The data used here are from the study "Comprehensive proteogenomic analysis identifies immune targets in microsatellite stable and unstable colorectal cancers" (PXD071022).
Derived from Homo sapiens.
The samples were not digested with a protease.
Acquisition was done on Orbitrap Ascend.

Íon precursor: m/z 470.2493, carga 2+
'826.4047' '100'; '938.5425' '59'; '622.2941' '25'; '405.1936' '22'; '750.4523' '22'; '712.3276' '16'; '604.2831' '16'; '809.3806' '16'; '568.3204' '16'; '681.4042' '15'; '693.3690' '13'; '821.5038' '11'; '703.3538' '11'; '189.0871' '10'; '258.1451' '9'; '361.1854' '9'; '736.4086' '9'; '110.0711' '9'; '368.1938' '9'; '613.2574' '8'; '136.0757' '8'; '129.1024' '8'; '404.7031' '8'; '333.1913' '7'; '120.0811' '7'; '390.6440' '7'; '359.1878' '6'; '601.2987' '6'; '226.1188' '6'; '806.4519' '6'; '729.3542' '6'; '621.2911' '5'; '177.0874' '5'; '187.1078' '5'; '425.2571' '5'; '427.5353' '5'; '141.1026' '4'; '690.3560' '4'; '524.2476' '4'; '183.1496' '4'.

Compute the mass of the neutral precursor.
938.484 Da, i.e. (m/z − 1.00728) × 2.

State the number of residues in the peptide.
9 amino acid residues.

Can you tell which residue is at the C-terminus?
Serine, symbol S.

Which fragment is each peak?
601.30 (y6) | 729.35 (y7) | 826.40 (y8) | 368.19 (b7^2) | 187.11 (y2-H2O) | 712.33 (y7-NH3) | 809.38 (y8-NH3) | 404.70 (y8-H2O^2) | 405.19 (y8-NH3^2) | 359.19 (b7-H2O^2) | 183.15 (a2) | 622.29 (int PQATHS) | 110.07 (imm. H)

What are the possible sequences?
1) IPQATHSVS: 0.99

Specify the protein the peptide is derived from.
Amyloid beta A4 precursor protein-binding family B member 1-interacting protein (APBB1IP, Q7Z5R6), residues 469 to 477.

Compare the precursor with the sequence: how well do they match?
The m/z calculates to 470.2483, so the error is +2.0 ppm.